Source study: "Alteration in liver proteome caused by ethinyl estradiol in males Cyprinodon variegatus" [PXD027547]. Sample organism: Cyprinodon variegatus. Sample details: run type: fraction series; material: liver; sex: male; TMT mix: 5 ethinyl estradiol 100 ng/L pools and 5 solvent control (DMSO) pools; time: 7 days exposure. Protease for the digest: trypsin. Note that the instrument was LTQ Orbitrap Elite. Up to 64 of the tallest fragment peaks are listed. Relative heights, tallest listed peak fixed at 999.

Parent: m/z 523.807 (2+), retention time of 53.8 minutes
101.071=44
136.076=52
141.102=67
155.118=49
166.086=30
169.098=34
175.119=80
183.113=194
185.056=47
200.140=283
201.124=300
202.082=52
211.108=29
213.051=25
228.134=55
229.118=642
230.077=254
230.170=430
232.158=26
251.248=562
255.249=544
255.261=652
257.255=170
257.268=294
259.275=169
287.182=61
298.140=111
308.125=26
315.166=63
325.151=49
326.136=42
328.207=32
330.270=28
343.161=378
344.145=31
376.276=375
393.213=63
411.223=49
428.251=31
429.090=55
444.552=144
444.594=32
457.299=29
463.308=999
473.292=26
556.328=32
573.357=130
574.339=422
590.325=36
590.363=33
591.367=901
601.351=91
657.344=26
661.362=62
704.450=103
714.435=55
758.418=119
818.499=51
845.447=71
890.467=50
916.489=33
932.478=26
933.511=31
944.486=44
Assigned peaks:
y1: 376.276
y2: 463.308
y3: 591.367
y4: 704.450
y5: 818.499
b2: 229.118
b3: 343.161
y3-H2O: 573.357
y3-NH3: 574.339
y6-NH3: 916.489
b2-H2O: 211.108
b3-H2O: 325.151
b3-NH3: 326.136
a2: 201.124
a3: 315.166
int NI-CO: 200.140
int DN-CO: 202.082
int NI: 228.134
int DN: 230.077
imm(Q): 101.071
cleaved tag: 230.170
Proposed peptide: LDNIQSK[TMT6plex], confident
Bonds covered: 5 of 6; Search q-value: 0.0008; From protein: Glutathione S-transferase (A0A3Q2GP25); Position in protein: 119-125; Species: Cyprinodon variegatus